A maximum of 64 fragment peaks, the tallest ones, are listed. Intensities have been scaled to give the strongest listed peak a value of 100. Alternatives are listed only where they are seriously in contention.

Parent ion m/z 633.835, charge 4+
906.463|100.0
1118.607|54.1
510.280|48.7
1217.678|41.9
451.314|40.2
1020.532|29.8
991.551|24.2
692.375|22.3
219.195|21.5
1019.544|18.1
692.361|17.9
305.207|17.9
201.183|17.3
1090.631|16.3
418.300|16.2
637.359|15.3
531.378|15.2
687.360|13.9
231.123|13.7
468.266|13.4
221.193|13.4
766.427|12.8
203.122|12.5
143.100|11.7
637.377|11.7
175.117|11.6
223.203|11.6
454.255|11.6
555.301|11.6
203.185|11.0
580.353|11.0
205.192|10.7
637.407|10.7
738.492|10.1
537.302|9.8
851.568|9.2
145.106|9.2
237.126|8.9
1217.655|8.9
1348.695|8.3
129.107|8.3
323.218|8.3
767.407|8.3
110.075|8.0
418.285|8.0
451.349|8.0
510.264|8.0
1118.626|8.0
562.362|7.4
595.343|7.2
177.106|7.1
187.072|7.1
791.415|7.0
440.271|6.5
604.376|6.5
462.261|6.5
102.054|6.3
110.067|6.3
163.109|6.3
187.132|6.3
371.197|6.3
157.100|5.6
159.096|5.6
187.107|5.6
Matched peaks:
906.463 b5
1118.607 b7
510.280 b6^2+
1217.678 b8
451.314 y1
991.551 a6
1019.544 b6
692.361 b3
468.266 b1
766.427 y4
637.377 y3
555.301 b2
580.353 y2
537.302 b2-18
1348.695 b9
187.072 int(EG)
791.415 b4
440.271 a1
102.054 immonium E
Putative IDs:
  [iTRAQ8plex]-YSHVDLVVMVDGFEGEK[iTRAQ8plex] [99%]
PTMs: an iTRAQ 8-plex tag on the N-terminus and an iTRAQ 8-plex tag on K17
Backbone bonds with an ion: 13 of 16
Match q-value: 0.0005
Protein match: serine--tRNA ligase (SARS1, A0ABI7ZLF4)
Location: 167-183
Species: Felis catus
Observed mass: 2531.311 Da
Order not fixed by the main ion series: V10-F13

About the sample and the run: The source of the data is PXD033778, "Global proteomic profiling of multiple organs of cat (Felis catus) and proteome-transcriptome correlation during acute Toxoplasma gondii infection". This one is from Felis catus. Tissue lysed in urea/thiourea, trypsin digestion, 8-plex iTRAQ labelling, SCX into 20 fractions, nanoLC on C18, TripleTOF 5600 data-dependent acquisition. Recorded for this sample: time: 7 days post-infection. Proteins were digested with trypsin. Tandem mass spectra were obtained on TripleTOF 5600.